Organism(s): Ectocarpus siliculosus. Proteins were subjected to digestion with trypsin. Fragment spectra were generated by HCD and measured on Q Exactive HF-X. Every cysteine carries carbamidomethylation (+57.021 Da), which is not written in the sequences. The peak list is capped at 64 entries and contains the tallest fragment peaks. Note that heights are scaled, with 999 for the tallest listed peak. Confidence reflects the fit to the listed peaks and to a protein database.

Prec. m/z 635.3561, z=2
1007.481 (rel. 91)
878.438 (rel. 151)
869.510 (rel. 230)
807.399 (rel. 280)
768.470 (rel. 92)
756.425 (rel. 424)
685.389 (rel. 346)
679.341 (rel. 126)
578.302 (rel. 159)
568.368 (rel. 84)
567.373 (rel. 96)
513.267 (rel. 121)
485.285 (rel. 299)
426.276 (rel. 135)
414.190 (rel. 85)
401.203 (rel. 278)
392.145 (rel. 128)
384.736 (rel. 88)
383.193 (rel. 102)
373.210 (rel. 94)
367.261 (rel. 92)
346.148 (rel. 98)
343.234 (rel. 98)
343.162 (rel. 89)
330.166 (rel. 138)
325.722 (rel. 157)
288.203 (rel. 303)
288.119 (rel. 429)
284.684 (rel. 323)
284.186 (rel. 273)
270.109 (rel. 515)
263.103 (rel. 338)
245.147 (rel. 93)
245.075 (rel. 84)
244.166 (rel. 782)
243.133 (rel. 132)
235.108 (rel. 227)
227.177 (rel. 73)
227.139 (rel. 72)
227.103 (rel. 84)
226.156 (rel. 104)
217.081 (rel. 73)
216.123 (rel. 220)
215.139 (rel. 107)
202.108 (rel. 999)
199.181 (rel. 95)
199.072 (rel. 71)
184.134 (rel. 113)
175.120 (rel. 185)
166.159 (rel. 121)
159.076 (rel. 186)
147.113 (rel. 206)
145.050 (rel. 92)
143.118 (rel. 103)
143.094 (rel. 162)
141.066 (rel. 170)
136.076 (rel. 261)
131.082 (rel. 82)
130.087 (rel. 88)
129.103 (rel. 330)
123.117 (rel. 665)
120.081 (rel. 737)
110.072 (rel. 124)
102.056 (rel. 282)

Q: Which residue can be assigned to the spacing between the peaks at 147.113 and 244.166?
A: The gap equals 97.053 and corresponds to proline (P), which has a residue mass of 97.053.

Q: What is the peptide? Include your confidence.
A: ASELLAGGLDVPK
Estimated confidence: 99%
Competing matches: nothing close

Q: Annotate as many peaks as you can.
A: 147.113 = y1 | 244.166 = y2 | 343.234 = y3 | 685.389 = y7 | 756.425 = y8 | 869.510 = y9 | 159.076 = b2 | 288.119 = b3 | 401.203 = b4 | 129.103 = y1-H2O | 130.087 = y1-NH3 | 226.156 = y2-H2O | 227.139 = y2-NH3 | 141.066 = b2-H2O | 270.109 = b3-H2O | 383.193 = b4-H2O | 131.082 = a2 | 373.210 = a4 | 330.166 = int. SEL | 343.162 = int. GGLD | 102.056 = immonium E

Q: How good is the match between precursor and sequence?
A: Calc. m/z 635.3561, error 0.0 ppm.